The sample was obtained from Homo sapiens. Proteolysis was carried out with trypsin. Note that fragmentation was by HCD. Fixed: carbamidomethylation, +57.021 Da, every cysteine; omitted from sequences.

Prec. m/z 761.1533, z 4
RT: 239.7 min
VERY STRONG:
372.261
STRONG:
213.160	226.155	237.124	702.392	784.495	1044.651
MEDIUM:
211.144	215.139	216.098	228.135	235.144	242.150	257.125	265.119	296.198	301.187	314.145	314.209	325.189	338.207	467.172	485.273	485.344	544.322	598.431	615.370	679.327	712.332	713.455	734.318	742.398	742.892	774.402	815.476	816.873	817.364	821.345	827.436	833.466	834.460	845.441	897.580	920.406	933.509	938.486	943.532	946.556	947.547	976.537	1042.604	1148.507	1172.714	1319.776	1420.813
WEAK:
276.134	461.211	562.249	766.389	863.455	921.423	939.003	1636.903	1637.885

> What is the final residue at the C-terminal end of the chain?
Lysine, K.

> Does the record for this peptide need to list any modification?
No, nothing to report.

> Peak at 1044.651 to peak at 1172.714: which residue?
Observed difference: 128.063. Matching residue: glutamine (Q). Residue mass: 128.059.

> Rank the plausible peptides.
VLTYSDLANTAQQSETFQFLADILPKK - almost certain, 99%

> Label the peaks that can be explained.
372.261 (y3), 213.160 (b2), 237.124 (TY-CO internal), 1044.651 (y9), 784.495 (y7), 226.155 (PK internal), 485.344 (y4), 897.580 (y8), 1172.714 (y10), 713.455 (y6), 598.431 (y5), 265.119 (TY internal), 1420.813 (y12), 216.098 (NT internal), 314.209 (b3), 1319.776 (y11), 938.486 (y16-NH3++), 211.144 (LP internal), 845.441 (b8-H2O), 215.139 (LT internal), 679.327 (b6), 296.198 (b3-H2O), 257.125 (QQ internal), 774.402 (b7-H2O), 1636.903 (y14), 276.134 (FQ internal), 863.455 (b8)

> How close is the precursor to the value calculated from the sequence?
The computed m/z is 761.1512; the error is therefore +2.8 ppm.

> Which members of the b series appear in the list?
b2, b3, b6 and b8.

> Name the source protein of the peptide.
Chromatin accessibility complex protein 1 (CHRAC1, Q9NRG0), residues 71 to 97.